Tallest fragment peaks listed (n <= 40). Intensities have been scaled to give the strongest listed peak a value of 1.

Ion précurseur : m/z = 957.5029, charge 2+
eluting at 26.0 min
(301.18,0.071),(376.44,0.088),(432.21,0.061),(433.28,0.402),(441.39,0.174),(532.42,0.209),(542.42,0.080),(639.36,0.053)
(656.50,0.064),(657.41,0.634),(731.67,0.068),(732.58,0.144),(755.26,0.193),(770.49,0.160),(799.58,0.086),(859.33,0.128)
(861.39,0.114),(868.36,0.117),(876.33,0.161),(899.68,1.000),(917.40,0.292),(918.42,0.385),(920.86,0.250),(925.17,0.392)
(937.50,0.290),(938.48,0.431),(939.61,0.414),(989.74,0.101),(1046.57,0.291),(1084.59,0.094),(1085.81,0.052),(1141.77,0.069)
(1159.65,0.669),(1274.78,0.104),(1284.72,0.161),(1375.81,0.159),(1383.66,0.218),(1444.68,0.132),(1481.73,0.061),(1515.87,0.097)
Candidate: [TMT6plex]-AAS[Phospho]TDLGAGETVVGK[TMT6plex]
Assignment confidence: 0.95
Runners-up: none
Calculated mass: 1912.9913 Da | Share of listed intensity explained: 61% | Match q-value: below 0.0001
Fragment matches: 376.44 [y1], 433.28 [y2], 532.42 [y3], 732.58 [y5], 861.39 [y6], 918.42 [y7], 989.74 [y8], 1046.57 [y9], 1159.65 [y10], 1274.78 [y11], 1375.81 [y12], 301.18 [b1], 755.26 [b5], 868.36 [b6], 925.17 [b7], 1481.73 [b13], 1141.77 [y10-H2O], 1444.68 [y13-H3PO4], 1515.87 [y14-H3PO4], 441.39 [b3-H3PO4], 542.42 [b4-H3PO4], 657.41 [b5-H3PO4], 770.49 [b6-H3PO4], 1084.59 [b10-H3PO4], 1284.72 [b12-H3PO4], 1383.66 [b13-H3PO4]

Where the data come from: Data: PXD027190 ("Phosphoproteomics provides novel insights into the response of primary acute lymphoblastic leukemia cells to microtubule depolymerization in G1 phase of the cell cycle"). The sample was sourced from Homo sapiens. Sample conditions: strain: ALL-5 primary acute lymphoblastic leukemia cells; material: cells (G1 phase, elutriated); health: acute lymphoblastic leukemia; medium: Iscove's Modified Dulbecco's Medium with supplements; extract: phosphopeptide enriched (TiO2 and Fe-NTA). The sample was digested using trypsin. The instrument in this experiment was Orbitrap Fusion Lumos. Low-resolution MS/MS; allow 0.5 m/z on fragment masses.